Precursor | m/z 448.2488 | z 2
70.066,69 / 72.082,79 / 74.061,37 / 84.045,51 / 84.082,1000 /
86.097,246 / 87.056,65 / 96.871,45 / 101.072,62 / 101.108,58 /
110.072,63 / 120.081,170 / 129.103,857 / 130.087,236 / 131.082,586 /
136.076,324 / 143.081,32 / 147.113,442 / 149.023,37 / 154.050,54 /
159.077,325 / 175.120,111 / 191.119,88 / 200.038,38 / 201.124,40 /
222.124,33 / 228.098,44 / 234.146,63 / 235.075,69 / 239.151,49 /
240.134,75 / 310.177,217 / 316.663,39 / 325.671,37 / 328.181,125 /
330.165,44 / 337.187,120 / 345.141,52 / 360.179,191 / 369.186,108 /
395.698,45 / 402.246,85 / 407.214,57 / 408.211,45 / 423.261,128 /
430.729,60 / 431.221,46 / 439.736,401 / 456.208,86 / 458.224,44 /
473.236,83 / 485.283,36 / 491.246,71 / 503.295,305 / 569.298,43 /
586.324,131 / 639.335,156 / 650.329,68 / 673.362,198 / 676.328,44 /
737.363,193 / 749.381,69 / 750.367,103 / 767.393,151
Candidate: KQTDIYK
Reliability: 99%
PTMs: none | Elemental formula: C40H66N10O13 | Monoisotopic mass: 894.4811 Da | Precursor error: +2.2 ppm | Share of listed intensity explained: 57% | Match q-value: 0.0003 | Protein match: Enhancer of mRNA-decapping protein 3 (EDC3, P39998) | Residues: 388-394 | Organism: Saccharomyces cerevisiae | Precursor neutral mass: 894.483 Da | Order not fixed by the main ion series: T3-D4
Ions assigned: 147.113 y1 +K; 310.177 y2 +Y; 423.261 y3 +I; 639.335 y5 +TD; 767.393 y6 +Q; 473.236 b4; 586.324 b5 +I; 749.381 b6 +Y; 129.103 y1-H2O; 130.087 y1-NH3; 750.367 y6-NH3; 239.151 b2-H2O; 240.134 b2-NH3; 456.208 b4-NH3; 569.298 b5-NH3; 101.108 a1; 439.736 p-NH3++; 330.165 TDI internal; 345.141 QTD internal; 458.224 QTDI internal; 74.061 immonium T; 84.045 immonium Q-NH3; 84.082 immonium K-NH3; 86.097 immonium L/I; 101.072 immonium Q; 136.076 immonium Y

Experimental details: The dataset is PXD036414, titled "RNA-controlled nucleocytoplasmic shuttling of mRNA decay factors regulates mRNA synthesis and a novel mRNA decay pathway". Organism: Saccharomyces cerevisiae. FLAG-tagged Xrn1 interactome affinity purified from yeast, separated by SDS-PAGE, in-gel trypsin digestion, LC-MS/MS on Q Exactive. Experimental condition: treatment: anti-FLAG pull-down (bait Xrn1-FLAG); extract: SDS-PAGE in-gel tryptic digest. Proteins were subjected to digestion with trypsin. Peptides were fragmented with HCD and the spectra were recorded on Q Exactive.